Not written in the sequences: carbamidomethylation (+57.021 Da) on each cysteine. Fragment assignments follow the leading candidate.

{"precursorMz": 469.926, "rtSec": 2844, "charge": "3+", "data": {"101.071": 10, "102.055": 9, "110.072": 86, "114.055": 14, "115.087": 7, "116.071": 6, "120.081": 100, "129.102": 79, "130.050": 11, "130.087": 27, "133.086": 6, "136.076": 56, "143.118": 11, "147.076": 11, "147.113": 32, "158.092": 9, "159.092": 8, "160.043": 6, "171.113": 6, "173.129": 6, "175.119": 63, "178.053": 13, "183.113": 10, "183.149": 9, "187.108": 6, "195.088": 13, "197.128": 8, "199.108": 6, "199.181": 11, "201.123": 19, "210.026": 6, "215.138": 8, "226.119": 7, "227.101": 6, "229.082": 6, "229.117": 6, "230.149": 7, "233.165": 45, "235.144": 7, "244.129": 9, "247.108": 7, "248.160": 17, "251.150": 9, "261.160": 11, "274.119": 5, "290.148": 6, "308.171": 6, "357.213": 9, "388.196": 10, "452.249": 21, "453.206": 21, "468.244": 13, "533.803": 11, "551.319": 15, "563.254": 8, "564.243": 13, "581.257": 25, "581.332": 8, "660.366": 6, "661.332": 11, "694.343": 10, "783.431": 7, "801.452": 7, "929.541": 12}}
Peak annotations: y1 +K = 147.113; y5 = 660.366; y8 +GLV = 929.541; y9++ +H = 533.803; b1 +[+42.0106]-A = 114.055; b2 +D = 229.082; y1-H2O = 129.102; y1-NH3 = 130.087; immonium E = 102.055; immonium H = 110.072
Candidates, best first:
1. [+42.0106]-ADIHGLVDRLEK, probability 0.99
Modified residues: acetylation on the N-terminus
Explained intensity: 27%
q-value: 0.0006
Precursor neutral mass: 1406.756 Da
Order not fixed by the main ion series: G5-V7, D8-E11

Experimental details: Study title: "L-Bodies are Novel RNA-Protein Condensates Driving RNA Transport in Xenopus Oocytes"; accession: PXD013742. Source species: Xenopus laevis. The study isolates L-bodies, RNA-protein condensates involved in RNA localization in Xenopus oocytes, and characterizes their proteome. Cross-linked stage II oocyte lysate was separated by size-exclusion chromatography, and void-volume fraction pools were immunoprecipitated with antibodies against an hnRNP protein or Staufen, or with control IgG, for LC-MS/MS. Conditions of this sample: material: oocyte lysate, cross-linked, size-exclusion void-volume fractions; time: stage II oocyte. Proteins were proteolysed with trypsin. Data were collected on Q Exactive.